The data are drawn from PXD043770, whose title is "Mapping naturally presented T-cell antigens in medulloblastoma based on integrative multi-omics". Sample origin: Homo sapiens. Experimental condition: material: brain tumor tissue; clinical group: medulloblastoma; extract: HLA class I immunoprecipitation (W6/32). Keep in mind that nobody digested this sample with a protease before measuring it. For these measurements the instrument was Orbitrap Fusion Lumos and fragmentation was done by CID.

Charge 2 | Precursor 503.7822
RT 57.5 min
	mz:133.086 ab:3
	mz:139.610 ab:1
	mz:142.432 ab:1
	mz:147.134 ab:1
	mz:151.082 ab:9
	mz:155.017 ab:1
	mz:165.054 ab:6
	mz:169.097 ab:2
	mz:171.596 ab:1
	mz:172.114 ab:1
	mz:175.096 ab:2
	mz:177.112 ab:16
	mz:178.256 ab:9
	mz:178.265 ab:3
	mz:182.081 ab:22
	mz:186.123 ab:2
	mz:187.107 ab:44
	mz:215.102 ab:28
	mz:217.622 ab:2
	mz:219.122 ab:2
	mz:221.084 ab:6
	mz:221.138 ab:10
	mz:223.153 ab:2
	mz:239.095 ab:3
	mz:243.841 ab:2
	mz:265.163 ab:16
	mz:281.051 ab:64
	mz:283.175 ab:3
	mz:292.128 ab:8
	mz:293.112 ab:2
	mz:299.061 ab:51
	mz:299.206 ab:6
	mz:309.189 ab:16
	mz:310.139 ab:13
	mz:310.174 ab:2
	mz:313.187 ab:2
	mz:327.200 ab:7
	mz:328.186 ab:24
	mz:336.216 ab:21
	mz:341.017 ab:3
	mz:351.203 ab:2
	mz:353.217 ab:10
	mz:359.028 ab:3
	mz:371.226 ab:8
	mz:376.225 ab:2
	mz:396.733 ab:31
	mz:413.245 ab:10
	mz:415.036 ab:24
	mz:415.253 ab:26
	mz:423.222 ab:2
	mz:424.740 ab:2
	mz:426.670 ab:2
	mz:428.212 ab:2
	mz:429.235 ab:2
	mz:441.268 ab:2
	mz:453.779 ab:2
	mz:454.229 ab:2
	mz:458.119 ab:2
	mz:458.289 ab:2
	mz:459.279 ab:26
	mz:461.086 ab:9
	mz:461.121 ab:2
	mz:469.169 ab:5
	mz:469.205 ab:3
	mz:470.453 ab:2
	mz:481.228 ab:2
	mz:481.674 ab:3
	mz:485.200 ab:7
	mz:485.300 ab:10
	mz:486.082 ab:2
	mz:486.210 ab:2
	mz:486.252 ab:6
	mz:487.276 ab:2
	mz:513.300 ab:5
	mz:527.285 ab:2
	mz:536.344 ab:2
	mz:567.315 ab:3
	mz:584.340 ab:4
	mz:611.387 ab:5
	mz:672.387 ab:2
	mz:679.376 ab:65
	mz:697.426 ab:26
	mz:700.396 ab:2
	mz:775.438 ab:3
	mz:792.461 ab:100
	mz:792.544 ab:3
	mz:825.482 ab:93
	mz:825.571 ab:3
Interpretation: DVIGKALQY [almost certain, 99%]
Elemental formula: C46H75N11O14
Protein: Dihydropyrimidine dehydrogenase [NADP(+)] (DPYD, Q12882)
Residues: 923-931
Taxon: Homo sapiens
Order not fixed by the main ion series: D1-V2, G4-K5
Fragment annotation: {"792.46": "y7", "825.48": "b8", "679.38": "y6", "187.11": "a2", "396.73": "y7^2", "215.10": "b2", "697.43": "b7", "328.19": "b3", "182.08": "y1", "310.14": "y2", "413.25": "b8^2", "292.13": "y2-H2O", "299.21": "int. IGK", "513.30": "b5", "584.34": "b6", "775.44": "y7-NH3", "567.32": "b6-NH3", "186.12": "int. GK", "423.22": "y3", "310.17": "b3-H2O", "313.19": "int. ALQ", "293.11": "y2-NH3"}